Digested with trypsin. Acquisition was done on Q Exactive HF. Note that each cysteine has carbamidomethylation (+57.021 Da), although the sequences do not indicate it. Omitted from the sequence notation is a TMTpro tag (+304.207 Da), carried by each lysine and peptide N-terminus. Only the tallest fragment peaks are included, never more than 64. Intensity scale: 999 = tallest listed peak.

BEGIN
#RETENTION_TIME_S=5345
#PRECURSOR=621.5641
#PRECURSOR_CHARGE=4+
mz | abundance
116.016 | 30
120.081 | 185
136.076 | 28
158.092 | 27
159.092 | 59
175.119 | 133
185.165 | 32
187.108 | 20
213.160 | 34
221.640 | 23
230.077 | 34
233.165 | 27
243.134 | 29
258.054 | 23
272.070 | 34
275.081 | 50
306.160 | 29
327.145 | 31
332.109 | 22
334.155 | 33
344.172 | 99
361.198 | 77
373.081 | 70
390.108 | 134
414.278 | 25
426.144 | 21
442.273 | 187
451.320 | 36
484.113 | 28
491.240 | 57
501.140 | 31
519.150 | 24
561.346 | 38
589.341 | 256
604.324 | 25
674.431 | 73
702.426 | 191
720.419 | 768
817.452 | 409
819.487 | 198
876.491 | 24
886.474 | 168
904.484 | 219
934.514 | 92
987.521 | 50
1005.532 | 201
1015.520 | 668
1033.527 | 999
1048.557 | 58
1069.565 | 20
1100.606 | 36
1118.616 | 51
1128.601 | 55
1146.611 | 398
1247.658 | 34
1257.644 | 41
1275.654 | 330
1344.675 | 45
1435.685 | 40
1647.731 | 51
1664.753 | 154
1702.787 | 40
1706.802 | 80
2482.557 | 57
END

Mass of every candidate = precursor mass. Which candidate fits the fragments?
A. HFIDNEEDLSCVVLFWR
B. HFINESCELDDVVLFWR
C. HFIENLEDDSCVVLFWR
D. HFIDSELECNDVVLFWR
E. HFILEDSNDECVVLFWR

Option D.

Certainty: 0.99
Ions assigned: 120.08 imm(F) | 158.09 y1-NH3 | 159.09 imm(W) | 175.12 y1 | 185.17 VL-CO internal | 213.16 VL internal | 221.64 b1++ | 230.08 ND internal | 243.13 EL internal | 275.08 CN internal | 306.16 FW-CO internal | 332.11 DSE internal | 334.16 FW internal | 344.17 y2-NH3 | 361.20 y2 | 390.11 CND internal | 414.28 a1 | 442.27 b1 | 491.24 y3-NH3 | 519.15 ECND internal | 561.35 a2 | 589.34 b2 | 604.32 y4-NH3 | 674.43 a3 | 702.43 b3 | 720.42 y5 | 817.45 b4 | 819.49 y6 | 876.49 a5 | 886.47 b5-H2O | 904.48 b5 | 934.51 y7 | 1005.53 a6 | 1015.52 b6-H2O | 1033.53 b6 | 1048.56 y8 | 1118.62 a7 | 1128.60 b7-H2O | 1146.61 b7 | 1247.66 a8 | 1257.64 b8-H2O | 1275.65 b8 | 1435.69 b9 | 1647.73 b11-NH3 | 1664.75 b11